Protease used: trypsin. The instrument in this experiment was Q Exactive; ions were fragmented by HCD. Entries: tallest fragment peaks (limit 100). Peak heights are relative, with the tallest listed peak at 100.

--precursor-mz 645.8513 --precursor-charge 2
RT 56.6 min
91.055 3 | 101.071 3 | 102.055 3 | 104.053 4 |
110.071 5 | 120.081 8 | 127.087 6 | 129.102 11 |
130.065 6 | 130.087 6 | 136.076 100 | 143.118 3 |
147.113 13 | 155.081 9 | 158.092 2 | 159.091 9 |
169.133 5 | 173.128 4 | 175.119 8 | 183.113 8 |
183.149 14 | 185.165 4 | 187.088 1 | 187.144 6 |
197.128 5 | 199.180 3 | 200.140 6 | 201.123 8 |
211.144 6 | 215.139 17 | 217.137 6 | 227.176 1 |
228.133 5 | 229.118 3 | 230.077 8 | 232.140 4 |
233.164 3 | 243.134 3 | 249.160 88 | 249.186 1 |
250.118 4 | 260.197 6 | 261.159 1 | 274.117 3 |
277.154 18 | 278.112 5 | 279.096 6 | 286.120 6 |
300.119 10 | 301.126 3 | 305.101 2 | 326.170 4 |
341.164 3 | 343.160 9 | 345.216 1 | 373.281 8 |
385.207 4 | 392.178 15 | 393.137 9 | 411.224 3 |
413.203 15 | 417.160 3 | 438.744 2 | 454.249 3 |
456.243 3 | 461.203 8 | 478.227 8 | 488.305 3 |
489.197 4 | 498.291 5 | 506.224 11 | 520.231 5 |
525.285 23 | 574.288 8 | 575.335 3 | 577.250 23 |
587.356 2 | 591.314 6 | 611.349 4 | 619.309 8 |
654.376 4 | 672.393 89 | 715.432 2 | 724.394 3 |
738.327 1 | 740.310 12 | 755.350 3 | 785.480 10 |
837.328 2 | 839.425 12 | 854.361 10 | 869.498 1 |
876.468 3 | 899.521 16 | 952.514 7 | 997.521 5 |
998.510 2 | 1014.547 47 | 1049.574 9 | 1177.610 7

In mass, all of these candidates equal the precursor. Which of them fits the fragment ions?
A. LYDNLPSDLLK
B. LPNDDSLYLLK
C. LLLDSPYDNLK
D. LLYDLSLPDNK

Answer: A, LYDNLPSDLLK. Matching b and y ions: 14 for A, 6 for B, 4 for C and 4 for D.

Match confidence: very strong, 99%
Identified fragments: 129.102 y1-H2O, 130.087 y1-NH3, 136.076 immonium Y, 147.113 y1, 183.149 int LP-CO, 199.180 int LL-CO, 200.140 int NL-CO, 201.123 int DL-CO, 211.144 int LP, 227.176 int LL, 228.133 int NL, 229.118 int DL, 230.077 int DN, 249.160 a2, 260.197 y2, 277.154 b2, 279.096 int YD, 300.119 int PSD, 343.160 int DNL, 373.281 y3, 392.178 b3, 393.137 int YDN, 413.203 int LPSD, 478.227 a4, 488.305 y4, 489.197 b4-NH3, 506.224 b4, 575.335 y5, 591.314 a5, 619.309 b5, 654.376 y6-H2O, 672.393 y6, 785.480 y7, 899.521 y8, 997.521 y9-NH3, 1014.547 y9, 1177.610 y10